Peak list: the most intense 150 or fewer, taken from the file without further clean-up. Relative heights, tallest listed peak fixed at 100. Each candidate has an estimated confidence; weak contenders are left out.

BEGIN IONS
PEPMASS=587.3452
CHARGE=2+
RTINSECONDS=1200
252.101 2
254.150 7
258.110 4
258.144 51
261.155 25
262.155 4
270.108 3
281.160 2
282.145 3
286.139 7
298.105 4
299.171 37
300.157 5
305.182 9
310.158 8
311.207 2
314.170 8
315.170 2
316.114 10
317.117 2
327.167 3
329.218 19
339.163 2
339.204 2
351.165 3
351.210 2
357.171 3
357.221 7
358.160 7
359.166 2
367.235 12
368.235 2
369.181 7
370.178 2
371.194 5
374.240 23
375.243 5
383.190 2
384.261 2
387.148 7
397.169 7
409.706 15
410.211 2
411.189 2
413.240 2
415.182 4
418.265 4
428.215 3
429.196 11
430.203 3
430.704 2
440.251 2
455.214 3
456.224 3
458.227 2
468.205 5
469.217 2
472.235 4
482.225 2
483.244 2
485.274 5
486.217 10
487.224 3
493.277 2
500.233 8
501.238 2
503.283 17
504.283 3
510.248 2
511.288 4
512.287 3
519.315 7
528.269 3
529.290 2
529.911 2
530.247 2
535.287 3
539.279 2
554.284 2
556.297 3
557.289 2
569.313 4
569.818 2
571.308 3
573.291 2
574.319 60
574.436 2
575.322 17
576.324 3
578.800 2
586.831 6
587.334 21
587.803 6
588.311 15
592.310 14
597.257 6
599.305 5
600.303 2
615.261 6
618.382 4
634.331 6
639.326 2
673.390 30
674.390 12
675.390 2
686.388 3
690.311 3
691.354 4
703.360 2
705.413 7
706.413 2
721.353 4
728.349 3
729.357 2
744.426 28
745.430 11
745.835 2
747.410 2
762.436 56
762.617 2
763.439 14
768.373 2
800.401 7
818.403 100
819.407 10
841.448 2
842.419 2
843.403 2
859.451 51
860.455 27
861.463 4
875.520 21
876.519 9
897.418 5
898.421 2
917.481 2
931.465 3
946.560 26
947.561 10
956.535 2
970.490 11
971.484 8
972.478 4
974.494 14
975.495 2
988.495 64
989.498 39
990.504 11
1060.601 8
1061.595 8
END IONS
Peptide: INALGSVTIASK (prob. 99%)
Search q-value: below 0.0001 | Neutral mass: 1172.676 Da
Annotated peaks:
- 258.144: int(LGS)
- 281.160: b3-H2O
- 282.145: b3-NH3
- 299.171: b3
- 305.182: y3
- 418.265: y4
- 519.315: y5
- 539.279: b6-NH3
- 618.382: y6
- 705.413: y7
- 706.413: y7 iso1
- 744.426: y8-H2O
- 745.430: y8-H2O iso1
- 762.436: y8
- 763.439: y8 iso1
- 875.520: y9
- 876.519: y9 iso1
- 946.560: y10
- 947.561: y10 iso1
- 1060.601: y11
Likely also present: ALEDAVAELNK/2 at m/z 586.81, with y2 261.155, b3 314.170, y3 374.240, b4 429.196, b5 500.233, y4 503.283, y5 574.319, b6 599.305, y6 673.390, y8 859.451, y9 988.495

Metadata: Proteolysis was carried out with trypsin. The instrument was Orbitrap Exploris 480, and the fragmentation method was HCD.